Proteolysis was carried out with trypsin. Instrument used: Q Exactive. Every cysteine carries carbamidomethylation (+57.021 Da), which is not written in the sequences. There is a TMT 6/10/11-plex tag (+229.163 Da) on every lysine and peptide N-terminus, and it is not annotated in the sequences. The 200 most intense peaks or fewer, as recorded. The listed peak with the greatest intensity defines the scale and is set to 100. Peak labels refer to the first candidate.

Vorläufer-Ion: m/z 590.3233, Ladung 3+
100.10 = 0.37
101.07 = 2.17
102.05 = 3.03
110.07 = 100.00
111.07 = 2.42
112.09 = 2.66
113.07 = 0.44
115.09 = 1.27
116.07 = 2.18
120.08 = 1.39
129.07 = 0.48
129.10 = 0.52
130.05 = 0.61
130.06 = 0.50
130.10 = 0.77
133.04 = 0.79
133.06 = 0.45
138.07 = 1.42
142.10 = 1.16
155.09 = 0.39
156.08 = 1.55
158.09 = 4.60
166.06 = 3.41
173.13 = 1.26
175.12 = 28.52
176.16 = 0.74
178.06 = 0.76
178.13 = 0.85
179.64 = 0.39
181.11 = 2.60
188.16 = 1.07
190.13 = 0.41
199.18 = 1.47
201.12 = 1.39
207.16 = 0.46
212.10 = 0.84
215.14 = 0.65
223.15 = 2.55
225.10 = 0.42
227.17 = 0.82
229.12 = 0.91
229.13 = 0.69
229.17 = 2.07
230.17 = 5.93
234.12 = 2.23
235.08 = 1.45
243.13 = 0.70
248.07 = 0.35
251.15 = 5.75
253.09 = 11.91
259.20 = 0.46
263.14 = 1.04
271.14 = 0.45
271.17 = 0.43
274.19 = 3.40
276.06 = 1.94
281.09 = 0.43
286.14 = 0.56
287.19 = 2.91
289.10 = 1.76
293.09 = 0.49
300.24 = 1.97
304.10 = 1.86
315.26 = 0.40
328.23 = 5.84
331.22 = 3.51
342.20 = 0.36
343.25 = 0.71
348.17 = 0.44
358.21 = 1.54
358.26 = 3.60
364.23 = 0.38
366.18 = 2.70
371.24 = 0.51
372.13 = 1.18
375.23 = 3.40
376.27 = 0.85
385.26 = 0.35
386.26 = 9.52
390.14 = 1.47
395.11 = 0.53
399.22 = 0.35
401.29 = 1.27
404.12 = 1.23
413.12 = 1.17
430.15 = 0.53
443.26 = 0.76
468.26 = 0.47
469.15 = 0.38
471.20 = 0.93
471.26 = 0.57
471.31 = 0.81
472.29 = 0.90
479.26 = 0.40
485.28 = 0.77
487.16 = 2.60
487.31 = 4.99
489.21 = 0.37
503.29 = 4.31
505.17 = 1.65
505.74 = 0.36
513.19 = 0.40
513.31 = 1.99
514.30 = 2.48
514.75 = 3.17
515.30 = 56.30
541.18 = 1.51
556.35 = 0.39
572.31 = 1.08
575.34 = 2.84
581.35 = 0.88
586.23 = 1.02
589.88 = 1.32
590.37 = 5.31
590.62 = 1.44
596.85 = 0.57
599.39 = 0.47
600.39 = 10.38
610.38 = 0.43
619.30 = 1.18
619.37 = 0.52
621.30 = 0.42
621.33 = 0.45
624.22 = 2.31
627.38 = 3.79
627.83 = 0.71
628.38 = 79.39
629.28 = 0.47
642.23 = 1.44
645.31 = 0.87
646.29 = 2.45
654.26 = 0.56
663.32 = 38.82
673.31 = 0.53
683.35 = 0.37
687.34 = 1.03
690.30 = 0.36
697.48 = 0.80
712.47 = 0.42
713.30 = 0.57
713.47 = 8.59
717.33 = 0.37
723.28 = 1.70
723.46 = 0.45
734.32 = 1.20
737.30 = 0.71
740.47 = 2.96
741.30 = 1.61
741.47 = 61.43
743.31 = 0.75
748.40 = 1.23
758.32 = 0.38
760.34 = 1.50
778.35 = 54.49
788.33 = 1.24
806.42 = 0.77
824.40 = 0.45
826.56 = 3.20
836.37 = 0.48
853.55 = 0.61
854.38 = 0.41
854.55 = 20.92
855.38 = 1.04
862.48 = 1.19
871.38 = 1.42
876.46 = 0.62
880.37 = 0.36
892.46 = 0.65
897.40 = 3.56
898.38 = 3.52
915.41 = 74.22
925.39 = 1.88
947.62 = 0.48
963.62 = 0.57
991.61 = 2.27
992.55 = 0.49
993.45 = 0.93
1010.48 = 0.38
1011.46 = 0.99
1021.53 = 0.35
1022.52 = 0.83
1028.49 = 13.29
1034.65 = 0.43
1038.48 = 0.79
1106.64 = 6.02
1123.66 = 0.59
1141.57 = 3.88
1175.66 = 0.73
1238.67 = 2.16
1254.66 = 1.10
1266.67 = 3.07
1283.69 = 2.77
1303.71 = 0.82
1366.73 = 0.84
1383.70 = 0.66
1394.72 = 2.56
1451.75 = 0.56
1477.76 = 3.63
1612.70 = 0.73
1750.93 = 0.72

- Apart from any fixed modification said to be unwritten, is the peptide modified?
  Modifications to report: none.

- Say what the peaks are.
  y1+ = 175.12, y2+ = 274.19, y3+ = 375.23, y4+ = 503.29, y5+ = 663.32, y6+ = 778.35, y7+ = 915.41, y8+ = 1028.49, y8++ = 514.75, y9+ = 1141.57, y10+ = 1254.66, y10++ = 627.83, y11+ = 1383.70, b1+ = 287.19, b2+ = 386.26, b3+ = 515.30, b4+ = 628.38, b5+ = 741.47, b6+ = 854.55, b7+ = 991.61, b8+ = 1106.64, b9+ = 1266.67, b10+ = 1394.72, y1-NH3+ = 158.09, y3-NH3+ = 358.21, y4-H2O+ = 485.28, y5-H2O+ = 645.31, y5-NH3+ = 646.29, y6-H2O+ = 760.34, y7-H2O+ = 897.40, y7-NH3+ = 898.38, y8-H2O+ = 1010.48, y8-NH3+ = 1011.46, y8-H2O++ = 505.74, y11-H2O++ = 683.35, b4-H2O+ = 610.38, b5-H2O+ = 723.46, b11-H2O+ = 1477.76, a1+ = 259.20, a2+ = 358.26, a3+ = 487.31, a4+ = 600.39, a5+ = 713.47, a6+ = 826.56, a7+ = 963.62, a9+ = 1238.67, a10+ = 1366.73, TV-CO internal = 173.13, LL-CO internal = 199.18, TV internal = 201.12, EL-CO internal = 215.14, LH-CO internal = 223.15, HD-CO internal = 225.10, LL internal = 227.17, VE internal = 229.12, EL internal = 243.13, DC-CO internal = 248.07, LH internal = 251.15, HD internal = 253.09, DC internal = 276.06, CQ internal = 289.10, VEL internal = 342.20, LLH internal = 364.23, LHD internal = 366.18, CQT-H2O internal = 372.13, CQT internal = 390.14, DCQ internal = 404.12, HDC internal = 413.12, LLHD internal = 479.26, CQTV internal = 489.21, DCQT internal = 505.17, HDCQ internal = 541.18, Imm-Q = 101.07, Imm-E = 102.05, Imm-H = 110.07, Imm-R-NH3 = 112.09, Imm-C(cam) = 133.04, cleaved tag = 230.17, Imm-H iso1 = 111.07

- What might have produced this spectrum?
  GVELLLHDCQTVR, very high, 99%